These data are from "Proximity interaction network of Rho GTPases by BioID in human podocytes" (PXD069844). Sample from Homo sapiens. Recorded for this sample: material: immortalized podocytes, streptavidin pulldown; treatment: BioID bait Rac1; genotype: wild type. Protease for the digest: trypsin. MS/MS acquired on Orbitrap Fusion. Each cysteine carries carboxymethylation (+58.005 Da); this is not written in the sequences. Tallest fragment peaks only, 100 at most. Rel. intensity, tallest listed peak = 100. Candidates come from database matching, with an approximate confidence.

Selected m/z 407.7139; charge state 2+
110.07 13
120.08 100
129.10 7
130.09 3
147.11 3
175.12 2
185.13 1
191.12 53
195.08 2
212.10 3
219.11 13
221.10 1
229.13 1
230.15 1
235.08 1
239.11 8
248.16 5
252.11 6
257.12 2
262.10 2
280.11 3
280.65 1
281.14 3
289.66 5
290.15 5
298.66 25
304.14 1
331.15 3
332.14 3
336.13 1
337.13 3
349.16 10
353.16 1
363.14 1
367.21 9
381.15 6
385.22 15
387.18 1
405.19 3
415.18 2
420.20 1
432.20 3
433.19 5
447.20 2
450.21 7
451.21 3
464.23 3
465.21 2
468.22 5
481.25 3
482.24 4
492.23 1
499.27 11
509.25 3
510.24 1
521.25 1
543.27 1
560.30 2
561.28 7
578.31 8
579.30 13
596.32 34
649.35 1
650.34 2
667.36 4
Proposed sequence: FAPNHTK
How sure: 0.99
Could also be: none close
Modified residues: none
Molecular formula: C37H55N11O10
Error: -0.1 ppm
Backbone bonds with an ion: 6 of 6
From protein: Band 4.1-like protein 3 (EPB41L3, Q9Y2J2)
Protein positions: 255-261
Species: Homo sapiens
Neutral mass: 813.413 Da
Fragment annotation: y1+ (147.11); y2+ (248.16); y3+ (385.22); y4+ (499.27); y5+ (596.32); y5++ (298.66); y6+ (667.36); b2+ (219.11); y1-H2O+ (129.10); y1-NH3+ (130.09); y2-H2O+ (230.15); y3-H2O+ (367.21); y4-H2O+ (481.25); y4-NH3+ (482.24); y5-H2O+ (578.31); y5-NH3+ (579.30); y5-H2O++ (289.66); y5-NH3++ (290.15); y6-H2O+ (649.35); y6-NH3+ (650.34); a2+ (191.12); internal PN (212.10); internal HT-H2O (221.10); internal HT (239.11); internal NH (252.11); internal PNH (349.16); internal NHT (353.16); internal APNH (420.20); internal PNHT (450.21); imm H (110.07); imm F (120.08)